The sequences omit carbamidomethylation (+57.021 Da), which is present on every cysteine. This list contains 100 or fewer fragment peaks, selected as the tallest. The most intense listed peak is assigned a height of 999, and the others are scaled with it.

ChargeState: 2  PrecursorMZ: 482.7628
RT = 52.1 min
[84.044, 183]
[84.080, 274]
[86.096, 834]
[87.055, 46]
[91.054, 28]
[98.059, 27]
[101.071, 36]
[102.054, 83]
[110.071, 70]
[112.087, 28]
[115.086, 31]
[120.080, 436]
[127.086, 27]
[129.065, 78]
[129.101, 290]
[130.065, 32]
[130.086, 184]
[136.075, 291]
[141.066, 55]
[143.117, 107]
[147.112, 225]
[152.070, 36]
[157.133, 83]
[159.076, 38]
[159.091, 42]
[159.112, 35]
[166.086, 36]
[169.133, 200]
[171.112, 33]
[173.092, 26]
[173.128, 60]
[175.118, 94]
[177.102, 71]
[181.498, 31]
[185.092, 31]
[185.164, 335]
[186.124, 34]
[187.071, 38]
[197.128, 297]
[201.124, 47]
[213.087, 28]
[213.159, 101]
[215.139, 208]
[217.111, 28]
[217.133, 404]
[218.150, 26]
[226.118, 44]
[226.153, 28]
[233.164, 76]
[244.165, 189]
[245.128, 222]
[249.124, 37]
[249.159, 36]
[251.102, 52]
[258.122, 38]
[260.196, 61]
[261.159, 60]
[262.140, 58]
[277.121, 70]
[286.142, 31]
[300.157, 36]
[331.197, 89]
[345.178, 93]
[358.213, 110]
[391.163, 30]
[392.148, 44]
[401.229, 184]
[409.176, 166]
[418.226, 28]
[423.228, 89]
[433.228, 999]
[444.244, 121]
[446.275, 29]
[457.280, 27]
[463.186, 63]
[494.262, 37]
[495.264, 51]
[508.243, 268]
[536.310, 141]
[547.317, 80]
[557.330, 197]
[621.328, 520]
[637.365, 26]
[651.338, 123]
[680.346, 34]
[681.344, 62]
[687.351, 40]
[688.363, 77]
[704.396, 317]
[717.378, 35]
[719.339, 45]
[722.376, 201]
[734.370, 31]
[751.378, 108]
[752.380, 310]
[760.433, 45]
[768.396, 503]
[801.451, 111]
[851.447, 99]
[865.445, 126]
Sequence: VPFLVM[Oxidation]DK (confidence 99%)
Formula: C45H73N9O12S | Monoisotopic mass: 963.5099 Da | Share of listed intensity explained: 64% | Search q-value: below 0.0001 | Measured neutral mass: 963.511 Da | Order not fixed by the main ion series: none
Ion assignments:
mz,ion
84.080,immonium K-NH3
86.096,immonium L/I
120.080,immonium F
129.101,y1-H2O
130.086,y1-NH3
147.112,y1
169.133,a2
185.164,LV-CO internal
197.128,b2
213.159,LV internal
217.133,PF-CO internal
233.164,FL-CO internal
245.128,PF internal
261.159,FL internal
262.140,y2
345.178,y3-CH4SO
358.213,PFL internal
391.163,y3-H2O
392.148,y3-NH3
401.229,y7-CH4SO++
409.176,y3
433.228,y7++
444.244,y4-CH4SO
457.280,b4
508.243,y4
557.330,y5-CH4SO
621.328,y5
704.396,y6-CH4SO
719.339,PFLVM[Oxidation]D internal
751.378,y6-NH3
768.396,y6
801.451,y7-CH4SO
865.445,y7

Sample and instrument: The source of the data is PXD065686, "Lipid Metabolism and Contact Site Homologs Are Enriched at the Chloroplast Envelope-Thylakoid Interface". Source species: Lathyrus oleraceus. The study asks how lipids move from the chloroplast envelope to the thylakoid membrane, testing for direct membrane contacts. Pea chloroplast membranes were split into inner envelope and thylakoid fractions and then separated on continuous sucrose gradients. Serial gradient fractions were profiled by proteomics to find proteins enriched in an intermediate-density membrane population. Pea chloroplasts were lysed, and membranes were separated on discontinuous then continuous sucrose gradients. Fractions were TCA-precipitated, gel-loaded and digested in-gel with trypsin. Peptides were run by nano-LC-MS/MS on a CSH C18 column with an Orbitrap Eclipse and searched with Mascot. Sample conditions: material: chloroplast membrane fraction; extract: sucrose gradient membrane fraction, in-gel tryptic digest. Enzyme: trypsin. Instrument used: Orbitrap Eclipse.